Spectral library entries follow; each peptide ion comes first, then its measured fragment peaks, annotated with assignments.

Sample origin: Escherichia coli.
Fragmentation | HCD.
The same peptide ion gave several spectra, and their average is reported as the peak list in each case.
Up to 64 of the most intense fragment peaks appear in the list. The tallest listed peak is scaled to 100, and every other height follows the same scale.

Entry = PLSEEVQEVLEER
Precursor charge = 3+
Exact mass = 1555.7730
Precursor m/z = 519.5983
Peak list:
110.072[15]
120.081[14]
124.532[13]
124.541[11]
129.066[8]
136.076[6]
149.045[10]
158.092[8] <y1-NH3+>
164.118[96]
167.055[11]
175.119[39] <y1+>
183.113[9] <int(LS-H2O)>
183.149[25] <a2+>
185.165[8]
187.144[10]
201.123[10] <int(LS)>
211.144[18] <b2+>
215.139[8] <int(LE-CO)>
217.082[11] <int(SE)>
228.134[6] <int(VQ)>
240.098[6] <int(QE-H2O)>
241.082[18] <int(EE-H2O)>
243.134[7] <int(LE)>
258.108[13] <int(QE)>
259.092[6] <int(EE)>
275.150[15]
281.051[8]
287.135[7] <y2-NH3+>
293.160[12]
298.176[15] <b3+>
299.061[41]
301.776[12]
304.161[53] <y2+>
344.976[9]
346.124[19] <int(SEE)>
359.028[8]
362.218[8]
388.234[24]
391.197[6]
398.167[6]
406.244[7]
409.207[11] <b4-H2O+>
415.036[11]
415.193[7] <y3-H2O+>
427.218[21] <b4+>
433.204[50] <y3+>
445.193[6] <int(SEEV)>
491.333[11]
528.273[13] <y4-H2O+>
538.250[11] <b5-H2O+>
546.288[100] <y4+>
556.261[74] <b5+>
627.335[9] <a6+>
637.318[7] <b6-H2O+>
645.356[51] <y5+>
655.329[28] <b6+>
672.356[7]
756.388[9] <y6-H2O+>
774.398[56] <y6+>
783.388[10] <b7+>
867.419[7]
885.431[15] <y7-NH3+>
902.458[11] <y7+>
912.430[11] <b8+>
Probability correct: 0.99

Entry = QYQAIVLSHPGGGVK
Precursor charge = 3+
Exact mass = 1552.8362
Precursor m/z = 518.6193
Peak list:
110.072[65] <Imm-H>
124.602[17]
124.624[15]
124.632[15]
129.102[58] <y1-H2O+>
130.086[37] <y1-NH3+>
136.076[46] <Imm-Y>
141.066[14]
147.113[73] <y1+>
157.133[22]
159.076[23]
169.061[22]
175.119[75]
185.128[19]
185.165[31]
187.071[19]
200.139[15]
201.087[15]
218.150[49]
243.133[13]
246.123[16]
246.181[32] <y2+>
247.107[57]
247.185[33]
254.149[51]
255.153[64]
258.144[15]
264.134[21] <a2+>
269.124[20] <int(PGGG)>
272.160[45]
275.102[19] <b2-NH3+>
276.155[24]
284.087[41]
287.134[13]
288.137[14]
299.061[43]
318.177[14]
327.129[25]
329.181[17]
344.237[25]
347.192[17]
355.124[15]
360.267[15]
368.192[14] <int(PGGGV)>
372.231[27]
402.179[21] <b3-H2O+>
403.160[48] <b3-NH3+>
470.272[20]
473.214[17] <b4-H2O+>
500.241[20]
500.327[23]
501.249[31]
514.298[100] <y6+>
533.271[28]
534.274[34]
569.341[14]
586.297[17] <b5-H2O+>
645.305[15]
651.359[14] <y7+>
662.314[16]
663.317[26]
738.388[35] <y8+>
851.472[26] <y9+>
950.542[16] <y10+>
Probability correct: 0.99

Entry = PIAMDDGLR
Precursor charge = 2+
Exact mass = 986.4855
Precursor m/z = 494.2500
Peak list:
110.071[7]
112.087[2] <Imm-R-NH3>
115.087[2]
120.080[4]
129.102[6]
130.086[2]
143.118[2] <int(GL-CO)>
147.113[3]
157.133[10] <int(IA-CO)>
158.092[3] <y1-NH3+>
169.133[1]
171.113[2] <int(GL)>
173.129[4]
175.090[1] <int(AM-CO)>
175.119[14] <y1+>
183.116[2]
183.149[100] <a2+>
185.128[6] <int(IA)>
185.165[1]
187.108[3]
187.144[2]
197.128[2]
199.181[3]
201.124[4]
203.084[1] <int(AM)>
211.144[26] <b2+>
215.139[1]
228.135[4]
240.134[1]
251.150[2]
271.176[1] <y2-NH3+>
282.181[11] <b3+>
286.140[1] <int(DGL)>
288.203[2] <y2+>
328.197[2] <y3-NH3+>
345.224[31] <y3+>
443.224[1] <y4-NH3+>
460.251[15] <y4+>
558.248[1] <y5-NH3+>
575.277[8] <y5+>
706.318[16] <y6+>
760.333[2] <y7-NH3+>
777.354[83] <y7+>
890.438[22] <y8+>
Probability correct: 0.99